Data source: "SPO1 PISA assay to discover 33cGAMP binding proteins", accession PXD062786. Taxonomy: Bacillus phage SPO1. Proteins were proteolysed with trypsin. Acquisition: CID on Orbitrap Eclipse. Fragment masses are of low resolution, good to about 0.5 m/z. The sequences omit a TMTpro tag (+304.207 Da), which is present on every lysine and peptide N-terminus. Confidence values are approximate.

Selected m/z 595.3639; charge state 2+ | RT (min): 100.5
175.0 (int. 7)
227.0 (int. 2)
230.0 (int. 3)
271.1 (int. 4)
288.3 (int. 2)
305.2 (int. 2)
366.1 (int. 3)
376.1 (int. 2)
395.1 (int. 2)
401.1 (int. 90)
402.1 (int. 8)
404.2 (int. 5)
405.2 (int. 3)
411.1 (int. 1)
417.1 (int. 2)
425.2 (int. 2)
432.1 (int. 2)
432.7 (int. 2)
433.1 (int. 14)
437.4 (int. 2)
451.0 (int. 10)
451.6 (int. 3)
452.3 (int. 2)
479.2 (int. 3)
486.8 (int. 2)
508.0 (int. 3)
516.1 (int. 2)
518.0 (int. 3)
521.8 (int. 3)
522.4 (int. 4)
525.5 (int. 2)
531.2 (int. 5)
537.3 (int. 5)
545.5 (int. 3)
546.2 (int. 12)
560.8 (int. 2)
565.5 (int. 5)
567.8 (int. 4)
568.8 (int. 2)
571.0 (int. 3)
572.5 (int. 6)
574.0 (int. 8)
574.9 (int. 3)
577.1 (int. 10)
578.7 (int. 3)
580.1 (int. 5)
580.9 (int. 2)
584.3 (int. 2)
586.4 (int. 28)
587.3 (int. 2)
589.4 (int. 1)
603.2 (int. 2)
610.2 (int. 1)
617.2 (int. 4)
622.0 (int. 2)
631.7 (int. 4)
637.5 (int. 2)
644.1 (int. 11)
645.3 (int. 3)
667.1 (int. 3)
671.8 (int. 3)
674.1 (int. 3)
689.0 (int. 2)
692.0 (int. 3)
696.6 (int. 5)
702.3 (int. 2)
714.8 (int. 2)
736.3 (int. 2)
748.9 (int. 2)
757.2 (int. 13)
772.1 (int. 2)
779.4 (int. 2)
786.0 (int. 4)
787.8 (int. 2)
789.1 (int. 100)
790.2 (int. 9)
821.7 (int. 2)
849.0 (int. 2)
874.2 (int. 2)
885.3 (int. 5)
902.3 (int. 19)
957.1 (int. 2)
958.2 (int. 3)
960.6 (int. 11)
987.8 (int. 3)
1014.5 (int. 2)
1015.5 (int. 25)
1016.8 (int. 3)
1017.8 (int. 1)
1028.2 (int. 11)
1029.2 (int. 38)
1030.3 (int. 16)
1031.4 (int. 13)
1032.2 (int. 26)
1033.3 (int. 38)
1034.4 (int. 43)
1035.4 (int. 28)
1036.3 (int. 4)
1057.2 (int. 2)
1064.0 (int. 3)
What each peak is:
ion	m/z
b5	789.1
y3	401.1
prec-H2O++	586.4
b7	1015.5
b6	902.3
b1	433.1
y7	757.2
b2	546.2
y6	644.1
b5 M+1	790.2
y3 M+1	402.1
y1	175.0
b6-NH3	885.3
y2-NH3	271.1
b4	674.1
Interpretation: QLGADILR
Assignment confidence: 98%
Calculated monoisotopic mass: 1188.7151 Da | Error: -1.6 ppm | Explained intensity: 44% | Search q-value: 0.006